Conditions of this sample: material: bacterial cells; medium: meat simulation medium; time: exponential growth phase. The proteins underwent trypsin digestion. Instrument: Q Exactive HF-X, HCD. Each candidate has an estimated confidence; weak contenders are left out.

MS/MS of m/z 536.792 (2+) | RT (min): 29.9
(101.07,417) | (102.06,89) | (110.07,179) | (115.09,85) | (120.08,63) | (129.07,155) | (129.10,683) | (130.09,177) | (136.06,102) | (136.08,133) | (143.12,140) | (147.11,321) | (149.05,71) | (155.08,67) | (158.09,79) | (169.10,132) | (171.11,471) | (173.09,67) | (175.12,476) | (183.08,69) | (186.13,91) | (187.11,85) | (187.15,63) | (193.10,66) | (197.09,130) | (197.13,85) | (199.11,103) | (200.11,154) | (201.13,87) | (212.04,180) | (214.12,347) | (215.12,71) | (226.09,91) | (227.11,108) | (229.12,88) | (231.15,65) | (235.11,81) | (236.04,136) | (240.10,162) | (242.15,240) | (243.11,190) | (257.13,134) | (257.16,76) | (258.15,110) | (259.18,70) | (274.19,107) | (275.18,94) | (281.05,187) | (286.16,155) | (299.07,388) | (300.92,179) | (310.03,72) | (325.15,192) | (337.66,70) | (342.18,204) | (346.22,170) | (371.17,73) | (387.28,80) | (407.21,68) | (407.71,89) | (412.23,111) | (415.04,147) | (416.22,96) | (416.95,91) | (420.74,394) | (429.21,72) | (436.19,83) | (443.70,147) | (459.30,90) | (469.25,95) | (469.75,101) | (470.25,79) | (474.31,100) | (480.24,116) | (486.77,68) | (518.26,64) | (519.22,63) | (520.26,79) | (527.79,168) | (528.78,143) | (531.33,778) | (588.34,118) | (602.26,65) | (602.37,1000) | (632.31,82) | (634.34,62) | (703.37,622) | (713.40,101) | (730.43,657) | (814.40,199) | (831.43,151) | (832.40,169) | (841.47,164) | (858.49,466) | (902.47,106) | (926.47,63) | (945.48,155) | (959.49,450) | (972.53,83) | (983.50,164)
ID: LGAQDELAQK (firm)
Modifications: none; Chemical formula: C45H77N13O17; Calculated mass: 1071.5560 Da; Explained intensity: 30%; Bond coverage: 9 of 9; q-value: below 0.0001; Measured neutral mass: 1071.569 Da; Residues the ladder does not order: none
Annotated peaks:
* 147.11 = y1
* 275.18 = y2
* 346.22 = y3
* 459.30 = y4
* 588.34 = y5
* 703.37 = y6
* 831.43 = y7
* 416.22 = y7 2+
* 902.47 = y8
* 959.49 = y9
* 480.24 = y9 2+
* 171.11 = b2
* 242.15 = b3
* 926.47 = b9
* 129.10 = y1-H2O
* 130.09 = y1-NH3
* 257.16 = y2-H2O
* 258.15 = y2-NH3
* 814.40 = y7-NH3
* 407.21 = y7-H2O 2+
* 143.12 = a2
* 257.13 = internal-GAQ
* 101.07 = immonium Q
* 102.06 = immonium E